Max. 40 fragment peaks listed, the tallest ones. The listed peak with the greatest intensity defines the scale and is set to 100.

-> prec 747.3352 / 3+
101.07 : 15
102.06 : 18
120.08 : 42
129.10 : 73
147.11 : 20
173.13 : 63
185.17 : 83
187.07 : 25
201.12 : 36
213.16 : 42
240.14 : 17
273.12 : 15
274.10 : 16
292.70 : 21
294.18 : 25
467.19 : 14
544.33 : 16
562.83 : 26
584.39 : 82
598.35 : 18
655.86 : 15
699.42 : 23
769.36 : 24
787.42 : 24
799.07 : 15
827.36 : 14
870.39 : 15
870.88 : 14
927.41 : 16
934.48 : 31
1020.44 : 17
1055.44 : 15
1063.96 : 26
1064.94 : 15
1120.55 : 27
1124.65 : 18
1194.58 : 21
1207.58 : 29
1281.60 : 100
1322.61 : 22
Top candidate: ISGENSN(+0.98)GSADSGEFNEHLFK
Reliability: 0.95
Molecular formula: C94H138N26O38; Calculated monoisotopic mass: 2238.9665 Da; Precursor mass error: +7.7 ppm; Explained intensity: 52%; Cleavages seen: 13 of 20; Protein match: DNA-directed RNA polymerase subunit alpha (rpoA, Q72CF4); Residues whose order the peaks leave open: G3-E4, S6-N7, G8-A10, G13-E14, N16-E17, H18-L19
Annotated peaks: {"102.06": "immonium E", "120.08": "immonium F", "129.10": "y(1)-18", "147.11": "y(1)", "173.13": "a(2)", "187.07": "int GE", "201.12": "b(2)", "240.14": "b(3)-18", "274.10": "int SGE", "294.18": "y(2)", "544.33": "y(4)", "769.36": "y(14)^2", "787.42": "y(6)", "870.39": "y(16)^2", "927.41": "y(17)^2", "934.48": "y(7)", "1020.44": "y(19)^2", "1055.44": "y(20)-17^2", "1063.96": "y(20)^2", "1120.55": "y(9)", "1207.58": "y(10)", "1322.61": "y(11)"}

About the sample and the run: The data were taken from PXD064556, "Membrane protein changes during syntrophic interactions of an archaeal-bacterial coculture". Species listed for the study: Nitratidesulfovibrio vulgaris str. Hildenborough and Methanococcus maripaludis S2. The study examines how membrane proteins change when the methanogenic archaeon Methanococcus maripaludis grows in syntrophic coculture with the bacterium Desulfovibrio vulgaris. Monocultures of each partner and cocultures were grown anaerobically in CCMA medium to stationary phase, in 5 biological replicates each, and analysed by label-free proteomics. The sample: material: whole cells; medium: CCMA medium, anaerobic, 37 °C; time: stationary phase. Proteins were proteolysed with trypsin. Peptides were fragmented with HCD and the spectra were recorded on Orbitrap Exploris 480.